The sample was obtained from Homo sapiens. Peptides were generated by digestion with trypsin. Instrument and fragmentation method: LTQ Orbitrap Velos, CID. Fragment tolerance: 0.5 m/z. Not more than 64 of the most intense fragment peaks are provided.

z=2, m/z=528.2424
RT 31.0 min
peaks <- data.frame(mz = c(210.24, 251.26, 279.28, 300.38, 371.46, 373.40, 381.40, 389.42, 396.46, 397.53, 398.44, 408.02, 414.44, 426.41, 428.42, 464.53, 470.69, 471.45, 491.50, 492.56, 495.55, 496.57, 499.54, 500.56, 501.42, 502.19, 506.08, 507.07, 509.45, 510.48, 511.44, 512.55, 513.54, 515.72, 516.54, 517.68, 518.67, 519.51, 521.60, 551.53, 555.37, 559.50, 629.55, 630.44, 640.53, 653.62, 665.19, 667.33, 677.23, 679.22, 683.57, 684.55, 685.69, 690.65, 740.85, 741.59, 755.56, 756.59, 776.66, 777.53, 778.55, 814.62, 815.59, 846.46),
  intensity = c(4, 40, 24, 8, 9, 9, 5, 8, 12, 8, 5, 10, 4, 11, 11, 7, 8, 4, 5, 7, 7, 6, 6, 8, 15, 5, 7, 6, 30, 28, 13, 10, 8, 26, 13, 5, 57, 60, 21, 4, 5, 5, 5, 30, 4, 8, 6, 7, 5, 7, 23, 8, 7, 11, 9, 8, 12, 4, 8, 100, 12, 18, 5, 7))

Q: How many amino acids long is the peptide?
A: The peptide is 8 residues long.

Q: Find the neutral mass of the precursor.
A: Computed: 1054.470 Da. Method: (m/z − 1.00728) × 2.

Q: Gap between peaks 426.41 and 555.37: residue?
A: Gap: 128.96 | Match: glutamate (E) | Residue mass: 129.04

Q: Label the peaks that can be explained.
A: {"210.24": "y2", "251.26": "a2", "279.28": "b2", "373.40": "y3", "389.42": "y6++", "426.41": "b3", "501.42": "y4", "519.51": "precursor-H2O++", "555.37": "b4", "630.44": "y5", "683.57": "b5", "684.55": "b5 M+1", "777.53": "y6", "778.55": "y6 M+1", "846.46": "b6"}

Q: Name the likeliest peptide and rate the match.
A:
#1 DYFEQYGK[Label:13C(6)] (confident)